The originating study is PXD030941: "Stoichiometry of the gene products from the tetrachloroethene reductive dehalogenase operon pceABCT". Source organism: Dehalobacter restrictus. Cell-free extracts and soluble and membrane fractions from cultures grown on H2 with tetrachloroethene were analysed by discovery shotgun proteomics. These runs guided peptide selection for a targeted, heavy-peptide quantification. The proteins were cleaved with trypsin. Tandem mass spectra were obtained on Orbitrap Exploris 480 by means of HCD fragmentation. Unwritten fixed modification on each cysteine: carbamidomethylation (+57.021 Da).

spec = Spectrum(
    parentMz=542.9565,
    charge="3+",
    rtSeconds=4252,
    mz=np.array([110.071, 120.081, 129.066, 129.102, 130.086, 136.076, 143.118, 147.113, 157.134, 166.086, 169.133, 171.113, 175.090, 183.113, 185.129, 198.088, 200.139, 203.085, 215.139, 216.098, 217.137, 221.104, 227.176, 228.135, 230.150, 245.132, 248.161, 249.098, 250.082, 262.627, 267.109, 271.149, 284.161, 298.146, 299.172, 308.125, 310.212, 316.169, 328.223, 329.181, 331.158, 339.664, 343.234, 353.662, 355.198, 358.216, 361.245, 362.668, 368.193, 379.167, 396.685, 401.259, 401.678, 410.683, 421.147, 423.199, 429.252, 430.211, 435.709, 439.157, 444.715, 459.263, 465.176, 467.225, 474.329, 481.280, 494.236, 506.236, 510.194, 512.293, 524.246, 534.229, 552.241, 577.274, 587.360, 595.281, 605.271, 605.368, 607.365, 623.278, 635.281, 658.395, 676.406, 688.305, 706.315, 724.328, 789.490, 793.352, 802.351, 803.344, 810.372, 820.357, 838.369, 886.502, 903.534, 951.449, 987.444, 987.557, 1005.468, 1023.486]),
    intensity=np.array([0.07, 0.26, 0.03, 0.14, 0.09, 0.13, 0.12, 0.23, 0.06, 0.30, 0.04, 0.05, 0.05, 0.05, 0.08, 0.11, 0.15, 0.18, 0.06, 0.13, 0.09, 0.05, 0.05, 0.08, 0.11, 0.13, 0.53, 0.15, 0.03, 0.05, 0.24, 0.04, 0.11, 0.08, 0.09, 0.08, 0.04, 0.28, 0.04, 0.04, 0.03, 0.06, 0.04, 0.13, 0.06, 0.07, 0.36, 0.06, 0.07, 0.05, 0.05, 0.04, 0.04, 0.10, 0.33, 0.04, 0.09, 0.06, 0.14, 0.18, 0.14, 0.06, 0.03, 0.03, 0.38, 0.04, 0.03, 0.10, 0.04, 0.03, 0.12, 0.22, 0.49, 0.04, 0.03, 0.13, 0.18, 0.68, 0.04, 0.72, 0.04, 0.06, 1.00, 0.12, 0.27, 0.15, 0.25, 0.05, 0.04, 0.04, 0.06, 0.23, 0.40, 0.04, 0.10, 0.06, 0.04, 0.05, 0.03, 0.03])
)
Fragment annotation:
147.113: y1
248.161: y2
361.245: y3
474.329: y4
605.368: y5
676.406: y6
789.490: y7
903.534: y8
267.109: b2
439.157: b4
552.241: b5
623.278: b6
724.328: b7
362.668: b7 2+
838.369: b8
951.449: b9
577.274: b11 2+
129.102: y1-H2O
130.086: y1-NH3
230.150: y2-H2O
343.234: y3-H2O
587.360: y5-H2O
658.395: y6-H2O
886.502: y8-NH3
987.557: y9-NH3
249.098: b2-H2O
421.147: b4-H2O
534.229: b5-H2O
605.271: b6-H2O
706.315: b7-H2O
353.662: b7-H2O 2+
820.357: b8-H2O
410.683: b8-H2O 2+
467.225: b9-H2O 2+
1005.468: b10-NH3
524.246: a5
595.281: a6
810.372: a8
157.134: internal LA-CO
175.090: internal AM-CO
185.129: internal LA
198.088: internal TN-H2O
200.139: internal NL-CO
203.085: internal AM
215.139: internal LT
216.098: internal TN
217.137: internal ML-CO
227.176: internal LL
228.135: internal NL
245.132: internal ML
299.172: internal NLA
310.212: internal LLT-H2O
316.169: internal LAM
328.223: internal LLT
329.181: internal TNL
358.216: internal MLL
423.199: internal HGDL
429.252: internal LAML
430.211: internal NLAM
459.263: internal MLLT
110.071: imm(H)
Likeliest peptide: EHGDLATNLAMLLTK
ID confidence: 0.99
Could also be: n/a
Modifications: none
Calculated mass: 1625.8447 Da
Precursor mass error: +1.8 ppm
Share of listed intensity explained: 79%
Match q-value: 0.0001
From protein: Arginine--tRNA ligase (argS, A0A857DLB7)
Protein's organism: Dehalobacter restrictus
Measured neutral mass: 1625.848 Da
Order not shown by the fragments: E1-H2, G3-D4